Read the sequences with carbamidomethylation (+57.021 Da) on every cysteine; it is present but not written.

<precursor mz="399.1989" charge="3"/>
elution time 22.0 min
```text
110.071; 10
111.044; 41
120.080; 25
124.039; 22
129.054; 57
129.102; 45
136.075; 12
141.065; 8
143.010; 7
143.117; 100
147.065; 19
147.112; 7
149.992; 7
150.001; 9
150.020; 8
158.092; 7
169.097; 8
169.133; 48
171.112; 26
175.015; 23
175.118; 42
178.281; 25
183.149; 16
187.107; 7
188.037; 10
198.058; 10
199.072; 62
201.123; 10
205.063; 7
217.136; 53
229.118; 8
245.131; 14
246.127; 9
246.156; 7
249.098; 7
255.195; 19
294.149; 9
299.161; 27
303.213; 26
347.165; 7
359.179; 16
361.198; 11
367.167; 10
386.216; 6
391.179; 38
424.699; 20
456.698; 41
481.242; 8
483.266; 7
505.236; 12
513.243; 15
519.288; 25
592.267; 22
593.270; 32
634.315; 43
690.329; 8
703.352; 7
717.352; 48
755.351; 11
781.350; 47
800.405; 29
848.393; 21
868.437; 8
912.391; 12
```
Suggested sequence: AVLMM[Oxidation]DSEKR - 99%
PTMs: oxidation on M5
Calculated mass: 1194.5737 Da
Precursor mass error: +1.0 ppm
Share of listed intensity explained: 39%
Protein: E3 ubiquitin-protein ligase NEDD4 (NEDD4, P46934)
Species: Homo sapiens
Precursor neutral mass: 1194.575 Da
Fragment ions:
```text
110.071; 10 (none)
111.044; 41 (none)
120.080; 25 (none)
124.039; 22 (none)
129.054; 57 (none)
129.102; 45 (none)
136.075; 12 (none)
141.065; 8 (none)
143.010; 7 (none)
143.117; 100 (a2)
147.065; 19 (none)
147.112; 7 (none)
149.992; 7 (none)
150.001; 9 (none)
150.020; 8 (none)
158.092; 7 (y1-NH3)
169.097; 8 (none)
169.133; 48 (none)
171.112; 26 (b2)
175.015; 23 (none)
175.118; 42 (y1)
178.281; 25 (none)
183.149; 16 (none)
187.107; 7 (none)
188.037; 10 (none)
198.058; 10 (none)
199.072; 62 (none)
201.123; 10 (none)
205.063; 7 (none)
217.136; 53 (none)
229.118; 8 (none)
245.131; 14 (none)
246.127; 9 (none)
246.156; 7 (none)
249.098; 7 (none)
255.195; 19 (none)
294.149; 9 (none)
299.161; 27 (none)
303.213; 26 (y2)
347.165; 7 (none)
359.179; 16 (y6-CH4SO^2+)
361.198; 11 (none)
367.167; 10 (none)
386.216; 6 (none)
391.179; 38 (y6^2+)
424.699; 20 (y7-CH4SO^2+)
456.698; 41 (y7^2+)
481.242; 8 (y8-CH4SO^2+)
483.266; 7 (none)
505.236; 12 (none)
513.243; 15 (y8^2+)
519.288; 25 (y4)
592.267; 22 (none)
593.270; 32 (none)
634.315; 43 (y5)
690.329; 8 (none)
703.352; 7 (none)
717.352; 48 (y6-CH4SO)
755.351; 11 (none)
781.350; 47 (y6)
800.405; 29 (none)
848.393; 21 (y7-CH4SO)
868.437; 8 (none)
912.391; 12 (y7)
```

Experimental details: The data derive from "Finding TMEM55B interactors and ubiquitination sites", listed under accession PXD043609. The specimen is from Homo sapiens. Conditions of this sample: strain: U2OS; material: cells; genotype: overexpression of TMEM55B-GFP; extract: GFP immunoprecipitation, gel bands. Digestion enzyme: trypsin. The peptide ions were fragmented by HCD; the mass spectrometer was Orbitrap Fusion Lumos.